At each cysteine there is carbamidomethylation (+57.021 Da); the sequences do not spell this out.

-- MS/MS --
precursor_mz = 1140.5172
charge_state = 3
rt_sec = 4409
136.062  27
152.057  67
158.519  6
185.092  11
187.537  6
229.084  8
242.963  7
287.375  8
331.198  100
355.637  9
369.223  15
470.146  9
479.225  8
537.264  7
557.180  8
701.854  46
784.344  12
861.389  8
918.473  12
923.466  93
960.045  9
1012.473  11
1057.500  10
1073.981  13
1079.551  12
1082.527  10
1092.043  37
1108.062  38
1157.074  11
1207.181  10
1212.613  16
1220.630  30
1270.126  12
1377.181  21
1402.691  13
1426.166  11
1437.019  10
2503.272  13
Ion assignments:
369.223  y3
923.466  y8
1079.551  y10
1402.691  y13
701.854  y13++
1426.166  y27++
784.344  b9
1157.074  y22-H3PO4++
1377.181  y27-H3PO4++
1057.500  b22-H3PO4++
Candidates:
1) GTEPSPGGTPQPS[+79.9663]RPVS[+79.9663]PAGPPEGVPEEAQPPR (uncertain)
2) GTEPS[+79.9663]PGGTPQPSRPVS[+79.9663]PAGPPEGVPEEAQPPR (outside chance)
3) GTEPSPGGT[+79.9663]PQPSRPVS[+79.9663]PAGPPEGVPEEAQPPR (outside chance)
4) GTEPS[+79.9663]PGGT[+79.9663]PQPSRPVSPAGPPEGVPEEAQPPR (outside chance)
Too few site-determining ions to place the modification firmly.
Precursor neutral mass: 3418.530 Da

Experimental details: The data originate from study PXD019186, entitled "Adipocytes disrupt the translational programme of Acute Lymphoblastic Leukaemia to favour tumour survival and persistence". The sample was prepared from Homo sapiens. The study asks how bone marrow adipocytes change the signalling of acute lymphoblastic leukaemia cells. Nalm-6 cells were co-cultured with 3T3-L1 adipocytes or pre-adipocytes for 24 or 72 h, then profiled by label-free phosphoproteomics. There were two biological replicates per condition, each injected twice. Recorded for this sample: strain: Nalm-6; material: leukaemia cells isolated from co-culture; health: acute lymphoblastic leukaemia; medium: RPMI 1640 with 10% FBS; extract: phosphopeptides (TiO2 enrichment). Proteolysis was carried out with trypsin. Mass spectrometer used: Q Exactive.